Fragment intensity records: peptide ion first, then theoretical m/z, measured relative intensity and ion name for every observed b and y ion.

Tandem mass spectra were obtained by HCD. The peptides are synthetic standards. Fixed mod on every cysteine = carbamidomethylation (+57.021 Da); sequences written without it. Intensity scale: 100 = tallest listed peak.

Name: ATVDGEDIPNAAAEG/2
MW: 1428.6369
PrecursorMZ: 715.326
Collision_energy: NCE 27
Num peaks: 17
173.092 17 b2+
205.082 20 y2+
272.160 3 b3+
276.119 19 y3+
347.156 4 y4+
387.187 12 b4+
418.193 4 y5+
444.209 2 b5+
573.251 8 b6+
629.289 100 y7+
688.278 28 b7+
742.373 5 y8+
801.362 34 b8+
1012.458 14 b10+
1083.495 21 b11+
1154.532 14 b12+
1225.570 8 b13+

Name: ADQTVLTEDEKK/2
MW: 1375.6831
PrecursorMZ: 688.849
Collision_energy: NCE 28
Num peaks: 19
147.113 7 y1+
187.071 9 b2+
275.208 11 y2+
315.130 16 b3+
404.250 5 y3+
416.178 22 b4+
515.246 12 b5+
519.277 8 y4+
531.787 1 y9++
595.817 19 y10++
628.330 5 b6+
648.320 15 y5+
653.330 11 y11++
749.368 48 y6+
862.452 100 y7+
961.520 46 y8+
1062.568 43 y9+
1102.490 1 b10+
1190.626 1 y10+

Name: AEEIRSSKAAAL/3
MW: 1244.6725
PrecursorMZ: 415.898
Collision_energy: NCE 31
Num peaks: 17
132.102 29 y1+
201.087 42 b2+
203.139 27 y2+
274.176 4 y3+
330.130 3 b3+
402.240 8 y8++
451.241 10 b8++
458.782 36 y9++
486.759 18 b9++
522.278 12 b10++
523.304 100 y10++
557.796 2 b11++
587.825 69 y11++
599.315 2 b5+
647.372 5 y7+
901.474 7 b8+
972.511 6 b9+

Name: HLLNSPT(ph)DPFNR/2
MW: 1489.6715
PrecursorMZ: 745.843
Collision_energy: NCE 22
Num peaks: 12
175.119 6 y1+
251.150 47 b2+
364.234 14 b3+
478.277 12 b4+
533.283 100 y4+
565.309 19 b5+
648.310 26 y5+
926.377 17 y7+
958.403 62 b8+
1013.409 13 y8+
1127.452 17 y9+
1240.536 42 y10+

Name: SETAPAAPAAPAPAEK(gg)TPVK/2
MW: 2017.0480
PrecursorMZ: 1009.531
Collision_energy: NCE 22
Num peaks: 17
343.234 6 y3+
389.167 8 b4+
444.282 4 y4+
557.257 11 b6+
628.294 61 b7+
695.888 13 y13++
731.407 9 y14++
815.462 95 y6+
850.970 9 y17++
867.421 24 b10+
901.494 8 y18++
983.552 7 y8+
1151.642 38 y10+
1222.679 13 y11+
1390.769 100 y13+
1461.806 7 y14+
1629.896 9 y16+

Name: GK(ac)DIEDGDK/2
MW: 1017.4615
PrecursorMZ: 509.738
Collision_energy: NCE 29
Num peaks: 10
147.113 6 y1+
228.134 35 b2+
262.140 3 y2+
319.161 15 y3+
343.161 21 b3+
434.188 13 y4+
481.227 7 y8++
563.231 17 y5+
676.315 23 y6+
791.342 100 y7+

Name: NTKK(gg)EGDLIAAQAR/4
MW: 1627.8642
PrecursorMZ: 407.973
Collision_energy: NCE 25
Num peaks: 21
175.119 6 y1+
187.611 2 y3++
216.098 10 b2+
223.130 4 y4++
246.156 16 y2+
258.648 5 y5++
358.190 2 b5++
374.215 40 y3+
444.215 11 b7++
445.252 52 y4+
500.757 23 b8++
516.289 100 y5+
522.278 1 y10++
557.299 9 b9++
586.331 1 b4+
592.817 5 b10++
628.336 1 b11++
629.373 2 y6+
715.373 2 b5+
887.422 4 b7+
1000.506 5 b8+

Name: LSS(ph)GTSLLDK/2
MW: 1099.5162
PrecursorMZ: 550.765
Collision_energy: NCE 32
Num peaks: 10
147.113 43 y1+
201.123 20 b2+
262.140 96 y2+
368.122 5 b3+
375.224 94 y3+
488.308 42 y4+
575.340 81 y5+
676.388 39 y6+
733.409 100 y7+
987.439 37 y9+

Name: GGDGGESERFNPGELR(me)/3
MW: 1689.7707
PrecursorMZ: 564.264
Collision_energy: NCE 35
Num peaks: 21
115.050 27 b2+
189.135 14 y1+
230.077 26 b3+
287.099 5 b4+
293.171 15 y5++
302.219 27 y2+
431.261 4 y3+
488.283 12 y4+
501.778 16 y8++
566.299 15 y9++
585.336 38 y5+
609.815 78 y10++
674.336 30 y11++
699.378 7 y6+
702.847 54 y12++
731.358 100 y13++
788.871 24 y14++
845.338 1 b9+
846.447 7 y7+
992.407 3 b10+
1106.450 3 b11+

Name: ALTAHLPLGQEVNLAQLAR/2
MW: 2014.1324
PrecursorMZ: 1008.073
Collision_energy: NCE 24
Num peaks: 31
175.119 4 y1+
246.156 2 y2+
286.176 2 b3+
359.240 2 y3+
487.299 3 y4+
494.272 35 b5+
558.336 3 y5+
607.356 100 b6+
671.420 1 y6+
704.409 1 b7+
704.899 2 y13++
761.441 4 y14++
785.463 3 y7+
817.493 5 b8+
829.970 11 y15++
865.489 6 y16++
874.515 2 b9+
884.531 3 y8+
916.013 6 y17++
1002.573 2 b10+
1013.574 4 y9+
1131.616 2 b11+
1141.632 2 y10+
1198.654 7 y11+
1230.684 2 b12+
1311.738 1 y12+
1408.791 100 y13+
1521.875 12 y14+
1528.848 1 b15+
1658.934 2 y15+
1841.028 2 b18+

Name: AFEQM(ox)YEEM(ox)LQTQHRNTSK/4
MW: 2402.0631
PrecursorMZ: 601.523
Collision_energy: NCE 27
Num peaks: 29
147.113 11 y1+
219.113 52 b2+
348.155 13 b3+
404.886 7 y10+++
449.235 4 y4+
453.898 6 y11+++
476.214 17 b4+
486.254 28 y8++
496.912 10 y12+++
539.927 7 y13+++
550.284 54 y9++
594.281 18 y14+++
606.826 89 y10++
623.249 30 b5+
643.293 23 y15+++
680.344 100 y11++
685.979 18 y16+++
723.982 7 b17+++
728.993 14 y17+++
744.865 96 y12++
778.016 7 y18+++
786.313 19 b6+
809.386 56 y13++
870.454 4 y7+
890.918 55 y14++
915.355 7 b7+
964.435 25 y15++
1028.465 31 y16++
1044.398 7 b8+

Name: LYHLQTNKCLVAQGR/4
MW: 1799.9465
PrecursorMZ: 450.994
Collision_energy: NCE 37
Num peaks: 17
175.119 17 y1+
207.610 1 b3++
232.140 19 y2+
360.199 31 y3+
414.214 46 b3+
431.236 100 y4+
499.775 2 b8++
527.298 9 b4+
530.305 20 y5+
579.790 6 b9++
643.389 9 y6+
655.356 7 b5+
756.404 3 b6+
803.419 9 y7+
870.447 5 b7+
931.514 2 y8+
998.542 4 b8+

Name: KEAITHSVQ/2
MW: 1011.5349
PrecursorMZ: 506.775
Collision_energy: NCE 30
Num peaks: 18
147.076 100 y1+
246.145 27 y2+
258.145 6 b2+
329.182 7 b3+
333.177 6 y3+
340.690 17 b6++
384.206 45 b7++
433.740 20 b8++
442.266 13 b4+
470.236 13 y4+
543.314 7 b5+
571.283 25 y5+
680.373 16 b6+
684.367 8 y6+
755.405 41 y7+
767.405 16 b7+
866.473 41 b8+
884.447 30 y8+